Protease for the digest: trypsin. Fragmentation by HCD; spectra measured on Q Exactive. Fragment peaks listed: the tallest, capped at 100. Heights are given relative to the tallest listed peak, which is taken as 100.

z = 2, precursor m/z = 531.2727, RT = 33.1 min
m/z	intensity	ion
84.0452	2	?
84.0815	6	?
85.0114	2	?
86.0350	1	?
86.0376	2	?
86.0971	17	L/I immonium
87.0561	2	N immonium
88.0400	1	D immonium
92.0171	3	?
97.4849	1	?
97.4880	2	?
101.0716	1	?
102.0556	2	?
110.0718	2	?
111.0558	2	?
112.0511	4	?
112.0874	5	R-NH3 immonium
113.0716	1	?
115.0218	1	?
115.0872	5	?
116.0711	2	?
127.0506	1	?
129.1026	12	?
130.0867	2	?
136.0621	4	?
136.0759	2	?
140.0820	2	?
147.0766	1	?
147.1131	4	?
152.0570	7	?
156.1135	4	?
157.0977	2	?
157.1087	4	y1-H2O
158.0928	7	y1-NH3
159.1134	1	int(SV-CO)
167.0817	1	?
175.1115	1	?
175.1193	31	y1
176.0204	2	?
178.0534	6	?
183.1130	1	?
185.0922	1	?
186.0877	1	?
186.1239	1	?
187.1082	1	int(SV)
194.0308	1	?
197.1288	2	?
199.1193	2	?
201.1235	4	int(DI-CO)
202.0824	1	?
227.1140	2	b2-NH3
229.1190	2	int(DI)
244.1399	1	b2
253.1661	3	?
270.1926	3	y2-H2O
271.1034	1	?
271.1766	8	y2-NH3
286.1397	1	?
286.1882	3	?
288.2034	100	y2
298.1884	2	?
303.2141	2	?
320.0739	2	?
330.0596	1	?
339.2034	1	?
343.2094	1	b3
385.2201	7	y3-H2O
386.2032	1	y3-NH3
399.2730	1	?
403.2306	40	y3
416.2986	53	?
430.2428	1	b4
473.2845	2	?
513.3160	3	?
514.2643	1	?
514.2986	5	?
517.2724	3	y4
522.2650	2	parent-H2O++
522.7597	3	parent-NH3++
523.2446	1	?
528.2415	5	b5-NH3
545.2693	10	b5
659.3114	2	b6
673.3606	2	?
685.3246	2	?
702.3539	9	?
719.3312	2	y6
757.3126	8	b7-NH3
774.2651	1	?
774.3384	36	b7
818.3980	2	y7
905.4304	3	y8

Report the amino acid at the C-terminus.
R (arginine).

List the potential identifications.
#1 RSVSDNDIR (99%)